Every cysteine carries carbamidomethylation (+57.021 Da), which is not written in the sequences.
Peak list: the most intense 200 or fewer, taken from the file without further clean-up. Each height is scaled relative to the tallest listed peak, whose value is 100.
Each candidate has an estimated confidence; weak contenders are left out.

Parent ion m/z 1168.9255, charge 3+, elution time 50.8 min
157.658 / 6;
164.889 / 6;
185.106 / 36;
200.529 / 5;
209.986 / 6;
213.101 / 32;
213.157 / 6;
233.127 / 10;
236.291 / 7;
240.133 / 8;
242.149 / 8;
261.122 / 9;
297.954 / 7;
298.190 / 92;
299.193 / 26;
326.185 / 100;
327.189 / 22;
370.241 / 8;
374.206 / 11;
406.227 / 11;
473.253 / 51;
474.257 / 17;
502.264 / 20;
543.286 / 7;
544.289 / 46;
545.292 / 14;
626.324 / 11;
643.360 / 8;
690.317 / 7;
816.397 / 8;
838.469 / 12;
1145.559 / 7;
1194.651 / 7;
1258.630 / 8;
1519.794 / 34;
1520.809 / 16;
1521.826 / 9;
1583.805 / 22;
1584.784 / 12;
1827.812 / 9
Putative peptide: [+26.0157]-IWFAVDNTFATPYLQKPLDLGADIVM[+15.9949]HSATK (toss-up, 40%)
Ions assigned:
b(2)	326.185
a(2)	298.190
b(3)	473.253
b(4)	544.289
a(2) isotope	299.193
b(2) isotope	327.189
y(15)	1583.805
internal-PYLQ	502.264
b(3) isotope	474.257
b(4) isotope	545.292
y(8)-CH4SO	838.469
b(28)-H2O++	1584.784
y(4)	406.227
internal-PYL	374.206
y(6)-CH4SO	626.324
internal-PY-CO	233.127
internal-PY	261.122
internal-LQ	242.149
b(5)	643.360
y(12)	1258.630
internal-LQK	370.241
y(5)	543.286
y(11)	1145.559
y(6)	690.317
internal-IV	213.157

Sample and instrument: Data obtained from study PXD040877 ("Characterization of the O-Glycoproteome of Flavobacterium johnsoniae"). The sample material stems from Flavobacterium johnsoniae UW101. Sample details: strain: UW101; material: soluble fraction; extract: SDS-PAGE gel bands, trypsin digest. Protein cleavage by trypsin. Instrument for these spectra: Orbitrap Fusion Lumos.